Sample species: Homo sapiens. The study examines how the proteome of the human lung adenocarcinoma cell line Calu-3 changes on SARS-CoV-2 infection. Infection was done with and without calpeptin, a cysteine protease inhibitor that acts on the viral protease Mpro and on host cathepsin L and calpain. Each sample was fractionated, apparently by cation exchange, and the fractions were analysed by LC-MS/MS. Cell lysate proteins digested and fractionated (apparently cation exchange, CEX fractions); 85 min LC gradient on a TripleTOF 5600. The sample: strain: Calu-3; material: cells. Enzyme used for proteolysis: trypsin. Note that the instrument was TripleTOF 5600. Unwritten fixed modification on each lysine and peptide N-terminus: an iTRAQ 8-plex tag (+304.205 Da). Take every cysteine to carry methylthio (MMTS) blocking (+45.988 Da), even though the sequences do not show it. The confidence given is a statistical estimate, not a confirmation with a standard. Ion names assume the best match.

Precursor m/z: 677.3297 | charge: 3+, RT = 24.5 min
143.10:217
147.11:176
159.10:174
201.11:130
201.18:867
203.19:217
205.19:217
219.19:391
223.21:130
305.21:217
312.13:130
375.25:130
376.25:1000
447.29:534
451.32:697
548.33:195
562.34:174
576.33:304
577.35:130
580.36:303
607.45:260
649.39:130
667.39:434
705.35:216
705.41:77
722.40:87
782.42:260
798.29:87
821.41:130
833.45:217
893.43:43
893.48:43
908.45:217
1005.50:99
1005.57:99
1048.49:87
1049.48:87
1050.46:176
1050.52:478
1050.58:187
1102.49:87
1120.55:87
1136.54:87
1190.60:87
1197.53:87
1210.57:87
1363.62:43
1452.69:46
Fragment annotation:
  451.32 y1+
  580.36 y2+
  667.39 y3+
  782.42 y4+
  1197.53 y8+
  376.25 b1+
  447.29 b2+
  576.33 b3+
  1363.62 b10+
  562.34 y2-H2O+
  649.39 y3-H2O+
  1102.49 b8-H2O+
  548.33 a3+
  305.21 tag ion
Assignment: AAEEQGDDQDSEK (confidence 0.99)
Mods: only the fixed ones
Molecular formula: C68[13C]14H132N22[15N]2O35
Error: -1.2 ppm
Matched intensity: 43%
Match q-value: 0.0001
Precursor neutral mass: 2028.967 Da